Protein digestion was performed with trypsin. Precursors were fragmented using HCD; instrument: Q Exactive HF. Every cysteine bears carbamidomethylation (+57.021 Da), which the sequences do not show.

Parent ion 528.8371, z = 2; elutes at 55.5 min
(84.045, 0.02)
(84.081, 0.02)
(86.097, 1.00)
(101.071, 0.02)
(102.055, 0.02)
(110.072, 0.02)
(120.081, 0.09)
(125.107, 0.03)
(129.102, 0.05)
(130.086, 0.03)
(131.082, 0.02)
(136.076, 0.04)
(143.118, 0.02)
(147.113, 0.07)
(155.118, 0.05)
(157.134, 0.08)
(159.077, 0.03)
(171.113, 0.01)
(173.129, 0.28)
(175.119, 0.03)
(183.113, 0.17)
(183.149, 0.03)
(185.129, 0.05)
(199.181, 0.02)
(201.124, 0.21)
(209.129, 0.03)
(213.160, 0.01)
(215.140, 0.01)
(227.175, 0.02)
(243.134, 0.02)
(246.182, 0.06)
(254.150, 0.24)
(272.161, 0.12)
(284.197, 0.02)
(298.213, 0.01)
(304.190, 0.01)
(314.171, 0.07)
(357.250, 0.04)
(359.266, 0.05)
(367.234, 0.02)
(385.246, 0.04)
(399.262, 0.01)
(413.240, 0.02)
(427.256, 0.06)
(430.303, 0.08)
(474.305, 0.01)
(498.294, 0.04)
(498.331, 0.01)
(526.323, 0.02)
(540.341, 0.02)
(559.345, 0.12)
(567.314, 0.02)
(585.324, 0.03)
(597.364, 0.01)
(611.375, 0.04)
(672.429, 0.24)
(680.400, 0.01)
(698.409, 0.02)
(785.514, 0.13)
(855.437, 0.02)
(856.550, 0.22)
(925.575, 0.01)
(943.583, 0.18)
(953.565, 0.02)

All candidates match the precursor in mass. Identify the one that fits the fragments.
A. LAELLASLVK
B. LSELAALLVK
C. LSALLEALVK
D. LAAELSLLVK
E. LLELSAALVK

Answer C: LSALLEALVK. Ion types: b and y; matched: 10 for A, 8 for B, 14 for C, 8 for D and 7 for E.

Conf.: 0.99
Interpreted peaks:
ion	m/z
immonium E-H2O	84.045
immonium K-NH3	84.081
immonium L/I	86.097
immonium E	102.055
y1-H2O	129.102
y1-NH3	130.086
SA-CO internal	131.082
y1	147.113
AL-CO internal	157.134
SA internal	159.077
a2	173.129
b2-H2O	183.113
AL internal	185.129
LL-CO internal	199.181
b2	201.124
LV internal	213.160
LE-CO internal	215.140
LL internal	227.175
LE internal	243.134
y2	246.182
b3-H2O	254.150
b3	272.161
ALV internal	284.197
ALL internal	298.213
LEA internal	314.171
a4	357.250
y3	359.266
b4-H2O	367.234
b4	385.246
EALV internal	413.240
ALLE internal	427.256
y4	430.303
b5	498.331
y5	559.345
y6	672.429
b7-H2O	680.400
b7	698.409
y7	785.514
y8	856.550
y9-H2O	925.575
y9	943.583